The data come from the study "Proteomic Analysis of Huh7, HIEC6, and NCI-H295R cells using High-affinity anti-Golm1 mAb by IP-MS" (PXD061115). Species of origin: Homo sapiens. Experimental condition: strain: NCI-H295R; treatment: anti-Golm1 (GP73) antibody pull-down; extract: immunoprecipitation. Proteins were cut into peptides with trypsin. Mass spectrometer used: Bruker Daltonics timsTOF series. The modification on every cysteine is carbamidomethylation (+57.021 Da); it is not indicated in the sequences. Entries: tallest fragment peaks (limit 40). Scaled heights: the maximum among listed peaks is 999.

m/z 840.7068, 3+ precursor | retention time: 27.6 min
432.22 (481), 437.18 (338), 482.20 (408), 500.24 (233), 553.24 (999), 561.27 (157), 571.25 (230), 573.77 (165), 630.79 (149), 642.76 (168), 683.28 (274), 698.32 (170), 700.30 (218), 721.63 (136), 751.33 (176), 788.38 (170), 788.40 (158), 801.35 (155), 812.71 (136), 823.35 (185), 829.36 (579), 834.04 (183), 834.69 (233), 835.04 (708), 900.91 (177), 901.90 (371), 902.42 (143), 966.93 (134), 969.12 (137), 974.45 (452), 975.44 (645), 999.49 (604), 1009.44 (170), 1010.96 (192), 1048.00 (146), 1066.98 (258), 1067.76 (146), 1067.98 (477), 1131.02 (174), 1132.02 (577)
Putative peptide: EQQNAFYEILNM(ox)PNLNEEQR + an aluminium ion in place of three protons (+23.958 Da) (site open), high
From protein: Immunoglobulin G-binding protein A (spa, P38507)
Protein positions: 161-180
Taxon: Staphylococcus aureus
Neutral mass: 2519.099 Da
Identified fragments: 432.22 [y3], 482.20 [b4-H2O], 500.24 [y8^2+], 553.24 [b5-H2O], 571.25 [b5], 573.77 [y9^2+], 630.79 [y10^2+], 700.30 [b6-H2O], 788.40 [y6], 834.69 [p-H2O^3+], 835.04 [p-NH3^3+], 901.90 [y14^2+], 902.42 [y7], 966.93 [y15-NH3^2+], 975.44 [y15^2+], 999.49 [y8], 1010.96 [y16^2+], 1067.98 [y17^2+], 1132.02 [y18^2+]